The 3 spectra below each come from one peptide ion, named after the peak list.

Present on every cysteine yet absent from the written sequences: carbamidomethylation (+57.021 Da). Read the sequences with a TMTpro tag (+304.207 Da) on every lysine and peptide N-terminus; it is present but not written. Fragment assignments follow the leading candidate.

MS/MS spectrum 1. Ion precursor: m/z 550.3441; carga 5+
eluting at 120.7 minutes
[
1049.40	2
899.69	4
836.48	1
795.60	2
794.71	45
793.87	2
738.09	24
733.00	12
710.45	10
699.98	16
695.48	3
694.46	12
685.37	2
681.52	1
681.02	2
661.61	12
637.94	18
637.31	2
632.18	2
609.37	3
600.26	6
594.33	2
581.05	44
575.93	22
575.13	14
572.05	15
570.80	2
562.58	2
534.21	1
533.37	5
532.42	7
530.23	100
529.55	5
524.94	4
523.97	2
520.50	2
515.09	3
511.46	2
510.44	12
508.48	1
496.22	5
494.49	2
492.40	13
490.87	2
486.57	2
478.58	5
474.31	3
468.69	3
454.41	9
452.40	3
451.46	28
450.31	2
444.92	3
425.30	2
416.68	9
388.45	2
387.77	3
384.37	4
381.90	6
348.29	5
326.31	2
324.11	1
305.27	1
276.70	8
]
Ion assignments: y1 = 451.46 | y2++ = 276.70 | y7++ = 532.42 | y8++ = 581.05 | y10++ = 694.46 | b4++ = 490.87 | b6++ = 575.93 | b9++ = 738.09 | b10++ = 794.71 | b12++ = 899.69 | y1 iso1 = 452.40
Best match: KEGGLGPLNIPLLADVTK [firm, 99%]
Elemental formula: C107[13C]21H218N24[15N]6O34
Calculated monoisotopic mass: 2746.6778 Da
From protein: Peroxiredoxin-2 (Prdx2, Q61171)
Position in protein: 92-109
Measured neutral mass: 2746.684 Da

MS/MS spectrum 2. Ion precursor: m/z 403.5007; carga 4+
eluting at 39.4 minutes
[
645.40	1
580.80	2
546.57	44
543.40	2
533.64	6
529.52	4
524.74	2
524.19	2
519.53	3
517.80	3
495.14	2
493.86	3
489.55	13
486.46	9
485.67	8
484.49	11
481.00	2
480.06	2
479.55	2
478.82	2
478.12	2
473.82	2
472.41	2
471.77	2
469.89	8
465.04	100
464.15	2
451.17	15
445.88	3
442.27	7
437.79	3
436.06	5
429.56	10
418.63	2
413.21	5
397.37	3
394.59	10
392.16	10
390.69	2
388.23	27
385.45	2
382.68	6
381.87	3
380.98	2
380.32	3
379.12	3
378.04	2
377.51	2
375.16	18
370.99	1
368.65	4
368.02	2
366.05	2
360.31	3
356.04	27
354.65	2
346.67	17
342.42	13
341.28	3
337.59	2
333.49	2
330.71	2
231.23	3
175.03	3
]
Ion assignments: y4 = 489.55 | y5 = 546.57 | y6++ = 342.42 | y9++ = 469.89 | b5++ = 429.56 | b6++ = 465.04 | b7+++ = 356.04 | y3 or b8+++ = 375.16
Best match: RVLIAAHGNSLR [firm, 99%]
Elemental formula: C64[13C]7H124N22[15N]2O18
Calculated monoisotopic mass: 1609.9701 Da
Measured neutral mass: 1609.974 Da

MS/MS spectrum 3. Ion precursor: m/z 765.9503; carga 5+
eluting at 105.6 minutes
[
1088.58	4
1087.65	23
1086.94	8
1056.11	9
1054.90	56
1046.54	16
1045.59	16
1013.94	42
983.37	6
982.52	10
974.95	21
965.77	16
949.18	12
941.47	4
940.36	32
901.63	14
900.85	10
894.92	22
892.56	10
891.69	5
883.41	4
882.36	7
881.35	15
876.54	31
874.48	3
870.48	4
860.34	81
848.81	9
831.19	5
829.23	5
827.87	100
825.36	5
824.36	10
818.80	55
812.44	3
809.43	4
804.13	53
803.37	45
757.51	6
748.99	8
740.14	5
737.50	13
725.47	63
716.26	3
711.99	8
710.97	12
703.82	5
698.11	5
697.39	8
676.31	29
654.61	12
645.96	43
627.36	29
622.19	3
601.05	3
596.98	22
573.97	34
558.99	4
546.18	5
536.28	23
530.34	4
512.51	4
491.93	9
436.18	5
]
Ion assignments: y3 = 436.18 | y5 = 622.19 | y6 = 737.50 | y7 = 824.36 | y8 = 881.35 | y9 = 982.52 | y9++ = 491.93 | y17++ = 900.85 | y19++ = 1054.90 | b8++ = 596.98 | b9++ = 654.61 | b10++ = 710.97 | b12++ = 803.37 | b13++ = 860.34 | b14++ = 940.36 | b15++ = 1013.94 | b16++ = 1086.94 | y19-H2O++ = 1045.59 | y7 iso1 = 825.36 | y8 iso1 = 882.36 | y9 iso1 = 983.37
Best match: QTFTGHESDINAICFFPNGNAFATGSDDATCR [good, 90%]
Elemental formula: C157[13C]7H242N44[15N]2O56S2
Calculated monoisotopic mass: 3824.7120 Da
From protein: Guanine nucleotide-binding protein G(I)/G(S)/G(T) subunit beta-1 (Gnb1, P62874)
Position in protein: 220-251
Measured neutral mass: 3824.715 Da

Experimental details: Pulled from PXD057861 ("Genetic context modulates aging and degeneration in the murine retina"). Material from Mus musculus was analysed. Recorded for this sample: material: retina; mixed conditions: nine mouse strains at 4, 12 and 18 months, both sexes, plus pooled carrier channel. Digestion: trypsin. Fragmentation was carried out by CID, with Orbitrap Eclipse as the instrument. Low-resolution MS/MS; allow 0.5 m/z on fragment masses.